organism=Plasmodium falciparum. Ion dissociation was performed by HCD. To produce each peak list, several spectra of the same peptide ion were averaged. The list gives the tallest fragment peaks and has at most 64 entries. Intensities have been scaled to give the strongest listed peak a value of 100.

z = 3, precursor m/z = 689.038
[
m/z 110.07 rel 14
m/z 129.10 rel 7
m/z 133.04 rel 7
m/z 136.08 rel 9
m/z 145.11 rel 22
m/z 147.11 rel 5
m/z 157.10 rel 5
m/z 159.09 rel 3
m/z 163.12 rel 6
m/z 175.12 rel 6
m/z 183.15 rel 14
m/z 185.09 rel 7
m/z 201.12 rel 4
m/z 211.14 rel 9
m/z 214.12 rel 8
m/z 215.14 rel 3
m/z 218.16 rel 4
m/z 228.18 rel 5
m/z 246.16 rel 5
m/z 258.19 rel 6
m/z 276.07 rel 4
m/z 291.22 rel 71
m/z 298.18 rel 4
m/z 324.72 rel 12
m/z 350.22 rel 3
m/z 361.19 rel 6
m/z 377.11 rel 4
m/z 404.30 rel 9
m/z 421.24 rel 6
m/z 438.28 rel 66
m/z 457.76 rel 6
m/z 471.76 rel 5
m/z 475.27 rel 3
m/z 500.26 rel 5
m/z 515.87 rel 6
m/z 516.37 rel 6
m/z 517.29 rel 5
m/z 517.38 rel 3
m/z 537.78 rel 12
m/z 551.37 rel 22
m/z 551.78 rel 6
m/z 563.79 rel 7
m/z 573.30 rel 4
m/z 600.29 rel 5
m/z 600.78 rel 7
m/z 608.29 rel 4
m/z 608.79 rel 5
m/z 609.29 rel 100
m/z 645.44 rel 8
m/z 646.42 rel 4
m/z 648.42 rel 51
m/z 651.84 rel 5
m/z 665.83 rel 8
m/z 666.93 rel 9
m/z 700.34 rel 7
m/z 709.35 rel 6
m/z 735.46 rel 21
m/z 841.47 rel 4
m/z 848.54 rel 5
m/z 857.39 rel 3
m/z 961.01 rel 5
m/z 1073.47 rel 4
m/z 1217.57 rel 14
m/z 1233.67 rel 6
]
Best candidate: (+144.10)-TDRPLNTC(+57.02)DISPLFK(+144.10)
Confidence: 0.99
Modified residues: an iTRAQ 4-plex tag on the N-terminus, carbamidomethylation on C8 and an iTRAQ 4-plex tag on K15 | Matched intensity: 74% | Bond coverage: 12 of 14
Fragment matches: 291.22 -> y1+, 438.28 -> y2+, 551.37 -> y3+, 648.42 -> y4+, 324.72 -> y4++, 735.46 -> y5+, 848.54 -> y6+, 246.16 -> b1+, 361.19 -> b2+, 517.29 -> b3+, 841.47 -> b6+, 421.24 -> b6++, 471.76 -> b7++, 551.78 -> b8++, 1217.57 -> b9+, 609.29 -> b9++, 665.83 -> b10++, 709.35 -> b11++, 500.26 -> b3-NH3+, 600.29 -> b9-H2O++, 600.78 -> b9-NH3++, 700.34 -> b11-H2O++, 218.16 -> a1+, 157.10 -> internal SP-CO, 183.15 -> internal PL-CO, 185.09 -> internal SP, 201.12 -> internal IS, 211.14 -> internal PL, 276.07 -> internal C(+57.02)D, 298.18 -> internal ISP, 377.11 -> internal TC(+57.02)D, 133.04 -> imm(C(cam)), 145.11 -> intact tag